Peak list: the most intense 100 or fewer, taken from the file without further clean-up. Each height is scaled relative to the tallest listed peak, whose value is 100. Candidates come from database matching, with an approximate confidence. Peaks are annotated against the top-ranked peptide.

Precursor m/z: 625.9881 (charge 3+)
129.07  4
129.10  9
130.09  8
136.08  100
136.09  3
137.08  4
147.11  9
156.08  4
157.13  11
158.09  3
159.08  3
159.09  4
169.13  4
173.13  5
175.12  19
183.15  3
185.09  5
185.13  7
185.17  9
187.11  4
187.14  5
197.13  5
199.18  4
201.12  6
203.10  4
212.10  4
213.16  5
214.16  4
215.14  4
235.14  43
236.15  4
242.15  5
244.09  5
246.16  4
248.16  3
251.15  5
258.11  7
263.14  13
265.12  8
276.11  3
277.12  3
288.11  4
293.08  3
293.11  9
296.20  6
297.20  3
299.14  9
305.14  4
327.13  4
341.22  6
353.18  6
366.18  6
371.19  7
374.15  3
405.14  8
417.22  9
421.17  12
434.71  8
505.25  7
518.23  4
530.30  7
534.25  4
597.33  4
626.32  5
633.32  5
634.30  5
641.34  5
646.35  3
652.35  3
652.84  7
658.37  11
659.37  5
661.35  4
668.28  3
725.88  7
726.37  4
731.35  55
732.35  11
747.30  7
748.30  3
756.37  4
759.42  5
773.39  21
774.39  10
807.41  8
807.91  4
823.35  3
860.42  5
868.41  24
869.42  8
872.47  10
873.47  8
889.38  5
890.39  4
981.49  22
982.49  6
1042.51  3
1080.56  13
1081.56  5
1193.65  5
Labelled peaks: y1 (175.12); y4 (505.25); y5 (634.30); y6 (731.35); y6++ (366.18); y7 (868.41); y7++ (434.71); y8 (981.49); y9 (1080.56); y10 (1193.65); y10++ (597.33); y11++ (661.35); y12++ (725.88); y13++ (807.41); b2 (263.14); y1-NH3 (158.09); y11-H2O++ (652.35); y11-NH3++ (652.84); a2 (235.14); int. LV-CO (185.17); int. LV (213.16); int. QL-CO (214.16); int. QL (242.15); int. LH (251.15); int. EQ (258.11); int. YE-CO (265.12); int. YE (293.11); int. YY-CO (299.14); int. YY (327.13); int. QLV (341.22); int. EQL-H2O (353.18); int. EQL (371.19); int. YEQ (421.17); int. YEQL (534.25); imm. Y (136.08); imm. Y iso1 (137.08); a2 iso1 (236.15); y6 iso1 (732.35); y13++ iso1 (807.91); y7 iso1 (869.42); y8 iso1 (982.49); y9 iso1 (1081.56)
Candidate sequences: {"VYYEQLVLHPEAQMR": 0.99}
Theoretical neutral mass: 1874.9349 Da; Matched intensity: 61%; Source protein: Protein-tyrosine sulfotransferase A (tpst-1, O77081); Residues: 237-251; Residues whose order the peaks leave open: V1-Y2, A12-M14
Likely interfering peptide: M[+15.9949]EQINDAALVDQLQNR (3+, m/z 625.31): b3 (405.14); y3 (417.22); b4 (518.23); y4 (530.30); y5 (658.37); b6 (747.30); y6 (773.39)

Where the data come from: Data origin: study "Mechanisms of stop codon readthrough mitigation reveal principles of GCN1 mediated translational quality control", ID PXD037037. Organisms in this study: Caenorhabditis elegans and Homo sapiens. Digestion: trypsin. Fragmentation by HCD; spectra measured on Q Exactive HF.